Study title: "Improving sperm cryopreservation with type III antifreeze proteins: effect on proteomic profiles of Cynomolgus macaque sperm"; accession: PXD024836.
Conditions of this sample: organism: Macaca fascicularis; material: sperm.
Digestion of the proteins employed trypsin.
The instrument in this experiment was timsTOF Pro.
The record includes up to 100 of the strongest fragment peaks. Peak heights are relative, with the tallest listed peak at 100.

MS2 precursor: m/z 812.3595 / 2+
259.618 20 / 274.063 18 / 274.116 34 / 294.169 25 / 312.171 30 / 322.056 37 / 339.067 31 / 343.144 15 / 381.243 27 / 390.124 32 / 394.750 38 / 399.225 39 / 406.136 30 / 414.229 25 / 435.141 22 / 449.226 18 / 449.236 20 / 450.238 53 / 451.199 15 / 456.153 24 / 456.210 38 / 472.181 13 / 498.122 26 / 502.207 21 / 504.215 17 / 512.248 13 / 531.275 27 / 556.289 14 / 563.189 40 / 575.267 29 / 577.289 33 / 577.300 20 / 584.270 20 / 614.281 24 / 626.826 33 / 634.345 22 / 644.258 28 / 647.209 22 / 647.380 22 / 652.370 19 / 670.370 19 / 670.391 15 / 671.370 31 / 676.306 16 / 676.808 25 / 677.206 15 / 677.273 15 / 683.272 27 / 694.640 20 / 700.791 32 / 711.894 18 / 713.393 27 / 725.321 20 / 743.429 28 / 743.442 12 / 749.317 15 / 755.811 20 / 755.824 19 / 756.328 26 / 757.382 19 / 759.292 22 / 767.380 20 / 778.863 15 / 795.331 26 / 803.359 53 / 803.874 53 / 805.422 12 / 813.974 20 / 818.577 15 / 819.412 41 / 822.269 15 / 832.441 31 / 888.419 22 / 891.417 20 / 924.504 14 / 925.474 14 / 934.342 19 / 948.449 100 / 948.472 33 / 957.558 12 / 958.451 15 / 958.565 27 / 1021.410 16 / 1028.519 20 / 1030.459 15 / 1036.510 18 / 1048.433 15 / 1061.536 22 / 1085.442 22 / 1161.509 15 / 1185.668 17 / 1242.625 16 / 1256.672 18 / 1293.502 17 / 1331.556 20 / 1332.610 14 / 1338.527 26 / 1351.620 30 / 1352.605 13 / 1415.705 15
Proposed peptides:
#1 LC(+57.02)C(+57.02)ELEELQHHR [80%]
Neutral mass: 1622.704 Da
Peak annotations:
b2	274.12
y2	312.17
y3	449.24
y8^2+	531.28
b4	563.19
y4	577.30
b11^2+	725.32
y11^2+	755.82
y11^2+ M+1	756.33
prec-H2O^2+	803.36
prec-NH3^2+	803.87
y6	819.41
b7	934.34
y7	948.47
y8	1061.54
y10-H2O	1332.61